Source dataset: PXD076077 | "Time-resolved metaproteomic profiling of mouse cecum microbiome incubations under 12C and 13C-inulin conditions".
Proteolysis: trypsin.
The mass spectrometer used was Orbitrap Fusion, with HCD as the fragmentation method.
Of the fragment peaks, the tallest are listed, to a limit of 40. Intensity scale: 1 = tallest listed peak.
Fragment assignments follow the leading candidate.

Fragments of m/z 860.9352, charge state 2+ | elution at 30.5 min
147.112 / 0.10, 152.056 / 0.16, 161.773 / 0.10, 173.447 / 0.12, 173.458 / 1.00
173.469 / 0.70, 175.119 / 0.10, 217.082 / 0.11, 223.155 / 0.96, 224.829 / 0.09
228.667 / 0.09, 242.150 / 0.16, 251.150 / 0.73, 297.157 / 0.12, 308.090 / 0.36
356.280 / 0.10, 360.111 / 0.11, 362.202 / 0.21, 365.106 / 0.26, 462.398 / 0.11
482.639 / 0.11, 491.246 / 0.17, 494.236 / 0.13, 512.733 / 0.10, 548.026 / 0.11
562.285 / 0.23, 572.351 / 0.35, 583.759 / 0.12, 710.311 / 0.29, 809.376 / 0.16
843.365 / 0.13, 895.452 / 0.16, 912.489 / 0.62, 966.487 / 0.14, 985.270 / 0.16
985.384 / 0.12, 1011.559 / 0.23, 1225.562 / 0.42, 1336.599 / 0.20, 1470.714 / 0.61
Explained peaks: y1 +R at 175.119, y6 at 572.351, y10 at 912.489, y11 +V at 1011.559, y16 at 1470.714, b2 +HI at 251.150, b5 +GAD at 494.236, b7 +TD at 710.311, b8 +V at 809.376, a2 at 223.155, int(DT) at 217.082, int(IGA) at 242.150
Suggested sequence: HIGADTDVPAGDIGVGAR
Confidence: 0.90
Other contenders: none close
Elemental formula: C72H117N23O26
Calculated monoisotopic mass: 1719.8540 Da
Cleavages seen: 6 of 17
Neutral mass: 1719.856 Da
Residues the ladder does not order: H1-I2, G3-D5, T6-D7, P9-D12, I13-A17